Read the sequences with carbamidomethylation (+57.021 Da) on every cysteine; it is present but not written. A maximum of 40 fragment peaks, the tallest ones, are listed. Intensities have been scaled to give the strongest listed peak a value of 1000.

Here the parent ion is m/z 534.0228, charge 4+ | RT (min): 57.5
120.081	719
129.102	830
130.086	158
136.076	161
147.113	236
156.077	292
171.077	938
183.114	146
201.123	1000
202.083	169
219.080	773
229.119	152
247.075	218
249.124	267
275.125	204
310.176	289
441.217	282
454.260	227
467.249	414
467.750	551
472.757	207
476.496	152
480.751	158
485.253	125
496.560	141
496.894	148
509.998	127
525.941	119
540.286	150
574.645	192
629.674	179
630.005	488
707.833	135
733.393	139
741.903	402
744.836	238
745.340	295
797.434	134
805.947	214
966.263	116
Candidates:
1. DMFEKYGRITSHKVMYK	good, 90%
PTMs: none; Theoretical neutral mass: 2132.0547 Da; Precursor mass error: +3.5 ppm; Cleavages seen: 7 of 16; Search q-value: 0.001; Stretches of unproven order: D1-M2, F3-E4, Y6-K13
Marked peaks:
| m/z | ion |
|---|---|
| 147.113 | y1 +K |
| 310.176 | y2 +Y |
| 441.217 | y3 +M |
| 540.286 | y4 +V |
| 741.903 | y12++ |
| 805.947 | y13++ +K |
| 629.674 | y15+++ +FE |
| 247.075 | b2 +DM |
| 129.102 | y1-H2O |
| 130.086 | y1-NH3 |
| 733.393 | y12-NH3++ |
| 797.434 | y13-NH3++ |
| 219.080 | a2 |
| 120.081 | imm F |
| 136.076 | imm Y |

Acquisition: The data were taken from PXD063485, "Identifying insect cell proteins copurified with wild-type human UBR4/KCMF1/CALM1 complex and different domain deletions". In terms of species, the sample is from Trichoplusia ni. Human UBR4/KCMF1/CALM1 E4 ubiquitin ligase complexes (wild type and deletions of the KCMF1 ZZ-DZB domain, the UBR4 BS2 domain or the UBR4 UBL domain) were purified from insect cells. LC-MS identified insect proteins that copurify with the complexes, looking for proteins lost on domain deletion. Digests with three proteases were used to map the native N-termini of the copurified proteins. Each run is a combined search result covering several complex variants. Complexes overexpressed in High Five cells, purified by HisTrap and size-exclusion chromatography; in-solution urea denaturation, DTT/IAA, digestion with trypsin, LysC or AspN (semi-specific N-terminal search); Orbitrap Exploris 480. Recorded for this sample: strain: High Five cells; material: purified recombinant human UBR4/KCMF1/CALM1 complex with copurified insect proteins; extract: HisTrap affinity and size-exclusion purification. The proteins were cleaved with Asp-N. Measured on Orbitrap Exploris 480 (HCD).